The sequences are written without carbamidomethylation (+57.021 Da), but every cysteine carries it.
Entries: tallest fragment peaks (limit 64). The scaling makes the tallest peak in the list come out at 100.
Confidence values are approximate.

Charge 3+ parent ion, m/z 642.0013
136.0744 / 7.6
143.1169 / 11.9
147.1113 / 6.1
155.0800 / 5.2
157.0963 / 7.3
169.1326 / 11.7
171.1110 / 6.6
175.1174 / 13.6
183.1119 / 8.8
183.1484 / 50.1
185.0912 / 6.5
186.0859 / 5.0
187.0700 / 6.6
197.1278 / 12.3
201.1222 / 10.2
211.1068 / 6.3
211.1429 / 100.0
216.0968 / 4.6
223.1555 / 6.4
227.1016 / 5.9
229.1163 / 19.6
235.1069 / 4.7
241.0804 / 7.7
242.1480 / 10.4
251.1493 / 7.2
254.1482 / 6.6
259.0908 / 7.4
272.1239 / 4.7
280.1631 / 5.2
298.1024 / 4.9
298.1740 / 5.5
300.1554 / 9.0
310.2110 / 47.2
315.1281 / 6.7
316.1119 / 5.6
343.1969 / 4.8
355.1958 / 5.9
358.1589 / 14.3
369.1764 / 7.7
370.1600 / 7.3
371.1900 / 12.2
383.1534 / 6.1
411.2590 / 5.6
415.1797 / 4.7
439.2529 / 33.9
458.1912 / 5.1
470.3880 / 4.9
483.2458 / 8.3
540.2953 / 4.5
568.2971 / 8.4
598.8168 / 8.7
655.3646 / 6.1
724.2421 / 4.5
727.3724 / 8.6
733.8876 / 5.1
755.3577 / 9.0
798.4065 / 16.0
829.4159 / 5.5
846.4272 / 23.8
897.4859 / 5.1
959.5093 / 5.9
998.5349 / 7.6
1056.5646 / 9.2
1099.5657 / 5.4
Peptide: EVGDPVTGIPIGNTEANLK [very likely, 90%]
Protein match: Rubrerythrin (rbr, A0A0K2GF07); Organism: Nitrospira moscoviensis; Order not shown by the fragments: E1-V2, G3-G8, G12-L18
Assigned peaks: y1 = 147.1113, y8 = 846.4272, y9 = 959.5093, y10 = 1056.5646, b2 = 229.1163, b8 = 755.3577, y13-H2O²⁺ = 655.3646, b2-H2O = 211.1068, b4-H2O = 383.1534, a2 = 201.1222

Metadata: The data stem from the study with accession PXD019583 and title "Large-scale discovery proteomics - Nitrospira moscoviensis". The biological material was derived from Nitrospira moscoviensis. Conditions of this sample: run type: fraction series; strain: M-1; genome: NZ_CP011801.1; material: cells; medium: NOB mineral salts medium with nitrite; setting: membrane bioreactor, steady state; extract: soluble protein fraction, high pH reversed-phase fractionated; fraction: high pH fraction 4. For digestion, trypsin was used. Instrument = Q Exactive.